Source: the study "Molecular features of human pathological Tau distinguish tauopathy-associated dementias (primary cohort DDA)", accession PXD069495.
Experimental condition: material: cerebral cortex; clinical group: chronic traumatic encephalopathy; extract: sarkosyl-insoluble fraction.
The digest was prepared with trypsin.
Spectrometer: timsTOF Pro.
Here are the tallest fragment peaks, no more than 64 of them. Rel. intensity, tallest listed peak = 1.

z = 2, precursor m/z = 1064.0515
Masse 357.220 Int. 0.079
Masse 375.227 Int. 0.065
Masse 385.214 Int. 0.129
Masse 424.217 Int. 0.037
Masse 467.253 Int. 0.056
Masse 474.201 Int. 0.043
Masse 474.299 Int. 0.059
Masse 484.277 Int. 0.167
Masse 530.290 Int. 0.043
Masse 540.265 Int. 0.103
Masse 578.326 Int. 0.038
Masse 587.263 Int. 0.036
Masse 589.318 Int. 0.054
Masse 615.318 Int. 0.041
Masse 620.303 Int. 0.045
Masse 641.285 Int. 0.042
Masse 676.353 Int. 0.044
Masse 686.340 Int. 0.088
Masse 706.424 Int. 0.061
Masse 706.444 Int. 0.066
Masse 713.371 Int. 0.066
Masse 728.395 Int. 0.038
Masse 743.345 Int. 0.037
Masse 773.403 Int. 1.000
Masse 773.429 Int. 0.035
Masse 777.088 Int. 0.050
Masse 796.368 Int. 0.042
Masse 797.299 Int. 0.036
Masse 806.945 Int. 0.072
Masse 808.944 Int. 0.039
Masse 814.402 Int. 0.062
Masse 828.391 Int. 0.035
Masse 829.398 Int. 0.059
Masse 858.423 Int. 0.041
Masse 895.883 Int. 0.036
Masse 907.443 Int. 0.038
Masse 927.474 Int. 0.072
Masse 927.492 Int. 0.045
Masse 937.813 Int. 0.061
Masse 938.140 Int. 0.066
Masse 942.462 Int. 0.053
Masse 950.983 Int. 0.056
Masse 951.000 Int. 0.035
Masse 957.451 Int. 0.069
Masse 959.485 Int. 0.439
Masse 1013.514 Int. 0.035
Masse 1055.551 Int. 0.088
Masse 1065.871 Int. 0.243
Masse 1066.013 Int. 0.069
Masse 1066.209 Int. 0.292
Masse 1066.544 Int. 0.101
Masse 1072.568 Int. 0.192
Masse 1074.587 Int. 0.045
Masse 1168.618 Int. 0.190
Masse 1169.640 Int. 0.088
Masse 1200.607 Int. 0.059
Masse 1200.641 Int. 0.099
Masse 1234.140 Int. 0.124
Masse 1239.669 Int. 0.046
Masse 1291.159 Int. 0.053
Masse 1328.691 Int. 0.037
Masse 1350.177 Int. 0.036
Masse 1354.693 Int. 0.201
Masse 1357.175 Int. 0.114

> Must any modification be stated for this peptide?
No modifications to list.

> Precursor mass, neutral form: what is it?
M = (m/z − 1.00728) × 2 = 2126.088 Da.

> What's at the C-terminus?
Leucine or isoleucine, L/I.

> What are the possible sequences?
* VELSEQQLQLWPSDVDKL (confidence 0.99)

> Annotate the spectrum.
y3 at 375.227, y4 at 474.299, b5-H2O at 540.265, y5 at 589.318, y6 at 676.353, b6 at 686.340, y7 at 773.403, b7 at 814.402, b8 at 927.474, y8-NH3 at 942.462, y8 at 959.485, b9 at 1055.551, y9 at 1072.568, b10 at 1168.618, y10 at 1200.641, b11 at 1354.693

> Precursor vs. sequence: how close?
-0.5 ppm, based on a calculated m/z of 1064.0521.

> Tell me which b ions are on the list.
b6, b7, b8, b9, b10 and b11.

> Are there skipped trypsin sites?
Number missed: 1, directly after K17.

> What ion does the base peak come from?
The identity of the m/z 773.403 peak is y7: the last 7 residues (PSDVDKL), charge 1+.